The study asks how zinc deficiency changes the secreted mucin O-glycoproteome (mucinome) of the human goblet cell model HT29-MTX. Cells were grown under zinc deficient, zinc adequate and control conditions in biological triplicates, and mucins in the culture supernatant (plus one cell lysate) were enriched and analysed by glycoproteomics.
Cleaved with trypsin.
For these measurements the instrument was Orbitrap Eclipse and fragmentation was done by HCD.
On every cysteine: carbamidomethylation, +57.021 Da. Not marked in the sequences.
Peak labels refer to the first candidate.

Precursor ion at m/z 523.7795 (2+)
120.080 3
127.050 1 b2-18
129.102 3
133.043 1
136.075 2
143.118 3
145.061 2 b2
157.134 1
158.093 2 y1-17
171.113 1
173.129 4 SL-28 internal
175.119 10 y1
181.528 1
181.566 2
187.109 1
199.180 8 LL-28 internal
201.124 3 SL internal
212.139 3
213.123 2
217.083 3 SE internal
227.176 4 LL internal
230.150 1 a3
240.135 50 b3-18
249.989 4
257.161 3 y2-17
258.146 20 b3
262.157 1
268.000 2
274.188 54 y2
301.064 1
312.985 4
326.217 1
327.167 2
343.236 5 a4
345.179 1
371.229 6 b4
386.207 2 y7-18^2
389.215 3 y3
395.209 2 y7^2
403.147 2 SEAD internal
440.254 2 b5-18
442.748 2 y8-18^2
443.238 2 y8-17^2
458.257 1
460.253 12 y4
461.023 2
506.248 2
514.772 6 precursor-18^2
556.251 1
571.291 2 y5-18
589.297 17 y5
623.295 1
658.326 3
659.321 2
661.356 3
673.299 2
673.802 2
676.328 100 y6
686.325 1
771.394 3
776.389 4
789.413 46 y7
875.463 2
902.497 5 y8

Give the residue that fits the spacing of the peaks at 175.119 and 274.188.
Delta = 99.069; match: valine (V) (residue mass 99.068).

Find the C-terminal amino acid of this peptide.
Arginine (R).

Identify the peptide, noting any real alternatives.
{"GSLLSEADVR": "99%"}

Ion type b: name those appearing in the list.
b2, b3 and b4.

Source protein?
Mesothelin (MSLN, Q13421), residues 174 to 183.